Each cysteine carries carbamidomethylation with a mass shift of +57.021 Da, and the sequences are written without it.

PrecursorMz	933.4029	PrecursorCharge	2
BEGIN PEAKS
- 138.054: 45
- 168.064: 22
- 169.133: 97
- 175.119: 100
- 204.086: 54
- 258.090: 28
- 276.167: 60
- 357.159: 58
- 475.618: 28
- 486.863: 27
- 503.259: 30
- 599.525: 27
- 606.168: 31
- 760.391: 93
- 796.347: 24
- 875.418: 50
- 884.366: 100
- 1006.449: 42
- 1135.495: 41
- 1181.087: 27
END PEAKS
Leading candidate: VPCATDSEMN[+0.9840]SAVAAADR [strong]
Mods: deamidation on N10
Elemental formula: C73H120N22O31S2
Theoretical neutral mass: 1864.7931 Da
Bonds covered: 7 of 17
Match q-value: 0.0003
Protein: methylmalonate-semialdehyde dehydrogenase (CoA acylating) (TRIADDRAFT_36962, B3RL88)
Position in protein: 44-61
Precursor neutral mass: 1864.791 Da
Order not shown by the fragments: V1-C3, A4-S7, S11-V13, A14-D17
Ions assigned:
169.133  a2
175.119  y1
258.090  internal-PC
357.159  b3
503.259  y5
760.391  y8
875.418  y9
1006.449  y10
1135.495  y11

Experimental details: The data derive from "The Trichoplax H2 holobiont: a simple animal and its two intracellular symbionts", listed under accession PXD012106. Taxonomy: Trichoplax sp. H2. Sample conditions: material: whole animals. Protease: trypsin. Fragmentation by HCD; spectra measured on Q Exactive.